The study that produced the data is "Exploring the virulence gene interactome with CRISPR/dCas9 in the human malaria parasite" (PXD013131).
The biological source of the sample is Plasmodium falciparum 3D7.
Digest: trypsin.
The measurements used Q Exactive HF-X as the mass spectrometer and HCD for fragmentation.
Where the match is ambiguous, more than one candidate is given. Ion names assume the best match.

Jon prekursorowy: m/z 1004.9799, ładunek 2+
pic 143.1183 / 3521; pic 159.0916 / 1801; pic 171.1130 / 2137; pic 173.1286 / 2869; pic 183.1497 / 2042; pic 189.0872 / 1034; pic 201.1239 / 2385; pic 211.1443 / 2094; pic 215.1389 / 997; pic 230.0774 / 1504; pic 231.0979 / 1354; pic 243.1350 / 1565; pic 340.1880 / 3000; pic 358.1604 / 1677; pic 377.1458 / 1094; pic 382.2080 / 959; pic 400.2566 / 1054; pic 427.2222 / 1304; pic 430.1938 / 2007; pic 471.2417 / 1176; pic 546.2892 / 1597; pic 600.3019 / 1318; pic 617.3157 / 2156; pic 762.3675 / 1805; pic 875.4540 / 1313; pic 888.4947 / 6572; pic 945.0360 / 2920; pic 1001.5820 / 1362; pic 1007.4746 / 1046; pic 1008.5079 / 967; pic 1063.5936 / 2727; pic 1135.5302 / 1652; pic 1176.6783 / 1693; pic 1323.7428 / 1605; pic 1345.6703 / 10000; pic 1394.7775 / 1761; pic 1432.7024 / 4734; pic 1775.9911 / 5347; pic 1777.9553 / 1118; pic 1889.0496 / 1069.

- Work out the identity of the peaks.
  546.2892 = y4, 762.3675 = y6, 875.4540 = y7, 1135.5302 = y9, 1345.6703 = y11, 1432.7024 = y12, 201.1239 = b2, 430.1938 = b4, 173.1286 = a2, 340.1880 = internal PLE, 377.1458 = internal NDF, 427.2222 = internal SPLE

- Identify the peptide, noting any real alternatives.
  SLNDFSPLEMLTDEEIR
How sure: near certain